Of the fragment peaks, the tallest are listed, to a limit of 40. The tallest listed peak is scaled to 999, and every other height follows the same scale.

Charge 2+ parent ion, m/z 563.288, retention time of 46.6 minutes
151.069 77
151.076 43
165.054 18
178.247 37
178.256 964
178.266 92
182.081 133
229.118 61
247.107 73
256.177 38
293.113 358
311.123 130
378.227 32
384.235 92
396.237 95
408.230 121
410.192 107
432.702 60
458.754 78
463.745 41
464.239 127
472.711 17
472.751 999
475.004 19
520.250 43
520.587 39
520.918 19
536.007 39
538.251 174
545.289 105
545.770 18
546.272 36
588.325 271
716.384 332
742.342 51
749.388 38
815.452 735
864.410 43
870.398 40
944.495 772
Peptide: RVQGFQVEY, probability 99%
Chemical formula: C51H76N14O15; Explained intensity: 70%; Bond coverage: 6 of 8; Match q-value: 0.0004; From protein: Double-stranded RNA-binding protein Staufen homolog 1 (STAU1, O95793); Location: 498-506; Order taken from the database: R1-V2, G4-F5
Peak labels: 182.081 y1, 229.118 int VE, 256.177 b2, 293.113 y2-H2O, 311.123 y2, 384.235 b3, 408.230 b7^2, 410.192 y3, 463.745 b8-H2O^2, 464.239 b8-NH3^2, 472.751 b8^2, 538.251 y4, 588.325 b5, 716.384 b6, 742.342 y6, 815.452 b7, 870.398 y7, 944.495 b8

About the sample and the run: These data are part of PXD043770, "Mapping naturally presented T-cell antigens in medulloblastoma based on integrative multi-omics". Sample species: Homo sapiens. The sample: material: brain tumor tissue; clinical group: medulloblastoma; extract: HLA class I immunoprecipitation (W6/32). No protease step here; the peptides were measured undigested. Instrument = Orbitrap Fusion Lumos; fragmentation = CID.